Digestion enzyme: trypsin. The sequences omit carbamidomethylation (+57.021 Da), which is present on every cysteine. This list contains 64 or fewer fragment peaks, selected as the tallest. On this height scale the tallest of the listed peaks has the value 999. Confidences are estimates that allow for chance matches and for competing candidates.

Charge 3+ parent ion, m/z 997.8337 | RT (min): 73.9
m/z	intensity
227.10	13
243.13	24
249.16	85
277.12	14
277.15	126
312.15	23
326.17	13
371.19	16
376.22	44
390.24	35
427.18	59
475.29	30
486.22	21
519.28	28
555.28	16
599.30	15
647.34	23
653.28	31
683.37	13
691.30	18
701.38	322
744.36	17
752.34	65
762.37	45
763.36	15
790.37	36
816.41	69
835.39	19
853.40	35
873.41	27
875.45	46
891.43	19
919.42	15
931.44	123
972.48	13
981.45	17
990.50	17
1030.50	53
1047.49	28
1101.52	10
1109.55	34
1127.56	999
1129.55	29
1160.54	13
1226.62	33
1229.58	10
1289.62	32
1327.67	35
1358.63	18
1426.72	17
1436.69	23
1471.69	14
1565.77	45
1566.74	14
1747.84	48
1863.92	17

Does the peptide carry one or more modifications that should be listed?
No, none.

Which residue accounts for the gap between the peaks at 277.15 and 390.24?
The spacing of 113.09 matches leucine or isoleucine (L/I), whose residue mass is 113.08.

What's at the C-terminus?
Lysine, i.e. K.

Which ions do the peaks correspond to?
376.22 y3; 475.29 y4; 701.38 y6; 816.41 y7; 931.44 y8; 1030.50 y9; 1127.56 y10; 1226.62 y11; 1327.67 y12; 1426.72 y13; 277.15 b2; 390.24 b3; 519.28 b4; 647.34 b5; 762.37 b6; 875.45 b7; 1047.49 b9; 1289.62 b11; 1436.69 b12; 683.37 y6-H2O; 1109.55 y10-H2O; 555.28 y10-H2O++; 744.36 b6-H2O; 1747.84 b15-H2O; 972.48 b17-H2O++; 249.16 a2; 227.10 int. PE; 243.13 int. LE; 277.12 int. FE; 312.15 int. PVD; 326.17 int. PEV; 371.19 int. LEQ; 427.18 int. PVDD; 486.22 int. LEQD; 653.28 int. PVDDPE

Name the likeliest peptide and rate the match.
YLLEQDIGDNKFEVTVPVDDPEVTQK [near certain]

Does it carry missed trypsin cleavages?
1 left uncut: after K11.